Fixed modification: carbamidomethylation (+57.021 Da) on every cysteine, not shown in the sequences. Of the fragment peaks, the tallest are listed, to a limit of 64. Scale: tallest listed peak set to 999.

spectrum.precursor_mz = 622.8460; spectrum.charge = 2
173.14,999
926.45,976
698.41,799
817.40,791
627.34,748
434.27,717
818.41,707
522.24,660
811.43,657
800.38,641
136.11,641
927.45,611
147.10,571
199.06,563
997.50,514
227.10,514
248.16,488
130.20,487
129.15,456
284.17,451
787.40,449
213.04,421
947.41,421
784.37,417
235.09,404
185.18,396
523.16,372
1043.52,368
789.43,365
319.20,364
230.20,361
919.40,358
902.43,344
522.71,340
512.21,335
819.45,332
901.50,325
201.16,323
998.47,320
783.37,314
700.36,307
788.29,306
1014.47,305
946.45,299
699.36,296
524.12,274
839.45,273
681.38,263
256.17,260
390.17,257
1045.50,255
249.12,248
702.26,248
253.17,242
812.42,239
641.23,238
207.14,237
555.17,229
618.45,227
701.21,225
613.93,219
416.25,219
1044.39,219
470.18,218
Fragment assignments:
| m/z | ion |
|---|---|
| 147.10 | y1 +K |
| 248.16 | y2 +T |
| 319.20 | y3 +A |
| 434.27 | y4 +N[Deamidated] |
| 618.45 | y6 +AI |
| 512.21 | b4 |
| 627.34 | b5 +D |
| 698.41 | b6 +A |
| 811.43 | b7 +I |
| 926.45 | b8 +N[Deamidated] |
| 997.50 | b9 +A |
| 416.25 | y4-18 |
| 253.17 | b2-17 |
| 681.38 | b6-17 |
| 613.93 | parent-18^2 |
| 699.36 | b6 iso1 |
| 812.42 | b7 iso1 |
| 927.45 | b8 iso1 |
| 998.47 | b9 iso1 |
ID: LRLEDAIN[Deamidated]ATK
Assignment confidence: 50%
Competing matches: LRIEDALN[Deamidated]ATK, probability 50%
These differ only by I and L, which have the same mass.

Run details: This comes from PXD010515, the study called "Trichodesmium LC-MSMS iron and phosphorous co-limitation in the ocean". The sample analysed here came from Trichodesmium erythraeum IMS101. Conditions of this sample: strain: IMS101. The proteins underwent trypsin digestion. MS used: Orbitrap Fusion. Fragments were measured at unit resolution, so match them within 0.5 m/z.